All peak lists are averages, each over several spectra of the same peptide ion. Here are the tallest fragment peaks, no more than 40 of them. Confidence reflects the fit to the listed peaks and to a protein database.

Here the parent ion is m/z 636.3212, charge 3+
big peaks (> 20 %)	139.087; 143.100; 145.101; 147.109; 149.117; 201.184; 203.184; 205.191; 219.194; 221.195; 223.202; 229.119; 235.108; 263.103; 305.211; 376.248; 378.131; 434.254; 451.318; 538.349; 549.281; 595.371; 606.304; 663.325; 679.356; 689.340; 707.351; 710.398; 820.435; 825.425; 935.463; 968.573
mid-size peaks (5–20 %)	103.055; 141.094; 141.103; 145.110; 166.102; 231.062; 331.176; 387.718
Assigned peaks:
ion	m/z
internal ID	229.12
internal DD	231.06
internal DF-CO	235.11
internal DF	263.10
tag ion	305.21
internal DFD	378.13
b1	434.25
y1	451.32
y2	538.35
b2	549.28
y3	595.37
b3	606.30
a4	679.36
b4-H2O	689.34
b4	707.35
y4	710.40
b5	820.44
y5	825.43
b6	935.46
Assignment: [iTRAQ8plex]-EDGTIDFDDGSK[iTRAQ8plex]
Estimated confidence: near certain, 99%
Modifications: an iTRAQ 8-plex tag on the N-terminus and an iTRAQ 8-plex tag on K12
Explained intensity: 63%
Backbone bonds with an ion: 11 of 11
Protein match: Phosphoenolpyruvate carboxykinase (ATP) (pckA, P22259)
Protein's organism: Escherichia coli
Order not shown by the fragments: none

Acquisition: Organism of origin: Escherichia coli. Fragmentation: HCD.